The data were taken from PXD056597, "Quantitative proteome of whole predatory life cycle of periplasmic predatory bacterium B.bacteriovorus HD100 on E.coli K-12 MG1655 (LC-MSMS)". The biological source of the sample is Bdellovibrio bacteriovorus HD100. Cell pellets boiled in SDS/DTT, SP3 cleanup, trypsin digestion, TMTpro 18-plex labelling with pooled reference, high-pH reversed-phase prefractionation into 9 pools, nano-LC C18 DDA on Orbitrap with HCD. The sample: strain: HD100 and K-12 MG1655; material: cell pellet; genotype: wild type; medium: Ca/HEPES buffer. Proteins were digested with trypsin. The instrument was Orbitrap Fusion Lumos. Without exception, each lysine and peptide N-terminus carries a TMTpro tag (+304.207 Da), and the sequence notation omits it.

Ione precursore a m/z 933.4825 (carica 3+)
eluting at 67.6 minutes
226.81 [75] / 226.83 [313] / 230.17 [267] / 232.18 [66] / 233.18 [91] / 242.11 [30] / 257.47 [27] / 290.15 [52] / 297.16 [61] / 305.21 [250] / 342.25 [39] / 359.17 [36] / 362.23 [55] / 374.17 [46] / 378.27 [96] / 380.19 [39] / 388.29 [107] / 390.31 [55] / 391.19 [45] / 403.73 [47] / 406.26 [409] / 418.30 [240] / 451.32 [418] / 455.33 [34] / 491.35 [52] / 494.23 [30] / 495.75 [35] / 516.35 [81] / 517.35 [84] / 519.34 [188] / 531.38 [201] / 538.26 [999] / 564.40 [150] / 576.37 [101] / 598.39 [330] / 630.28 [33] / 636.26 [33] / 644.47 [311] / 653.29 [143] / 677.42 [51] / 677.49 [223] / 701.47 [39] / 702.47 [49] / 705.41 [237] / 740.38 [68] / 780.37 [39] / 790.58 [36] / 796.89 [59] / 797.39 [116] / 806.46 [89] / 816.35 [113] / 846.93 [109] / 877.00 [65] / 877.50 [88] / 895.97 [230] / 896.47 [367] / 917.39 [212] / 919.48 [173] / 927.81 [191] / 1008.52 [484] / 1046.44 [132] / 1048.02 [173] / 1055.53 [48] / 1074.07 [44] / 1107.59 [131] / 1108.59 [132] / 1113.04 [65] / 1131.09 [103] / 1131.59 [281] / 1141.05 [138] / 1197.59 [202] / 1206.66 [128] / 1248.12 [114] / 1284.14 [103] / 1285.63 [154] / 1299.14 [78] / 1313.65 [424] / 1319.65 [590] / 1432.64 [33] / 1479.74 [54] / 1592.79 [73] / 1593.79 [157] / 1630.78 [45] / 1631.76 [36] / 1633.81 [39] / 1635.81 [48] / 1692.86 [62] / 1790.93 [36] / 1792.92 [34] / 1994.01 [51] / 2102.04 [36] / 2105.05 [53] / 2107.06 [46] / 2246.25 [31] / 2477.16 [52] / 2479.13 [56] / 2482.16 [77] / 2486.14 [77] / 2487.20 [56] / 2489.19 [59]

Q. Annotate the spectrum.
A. 290.15 y2 +DR, 391.19 y3 +T, 538.26 y4 +F, 653.29 y5 +D, 816.35 y6 +Y, 917.39 y7 +T, 1046.44 y8 +E, 1592.79 y10 +NK, 796.89 y10^2, 1790.93 y12 +VV, 895.97 y12^2, 406.26 b1 +T, 519.34 b2 +L, 576.37 b3 +G, 705.41 b4 +E, 806.46 b5 +T, 1008.52 b7 +SD, 1107.59 b8 +V, 1206.66 b9 +V, 877.00 b11^2 +NK, 1131.09 b15^2, 374.17 y3-17, 636.26 y5-17, 378.27 a1, 491.35 a2, 677.42 a4, 927.81 parent-17^3, 305.21 cleaved tag, 877.50 b11^2 13C, 896.47 y12^2 13C, 1108.59 b8 13C

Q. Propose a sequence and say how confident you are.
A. TLGETSDVVNKETYDFTDR (very strong, 99%)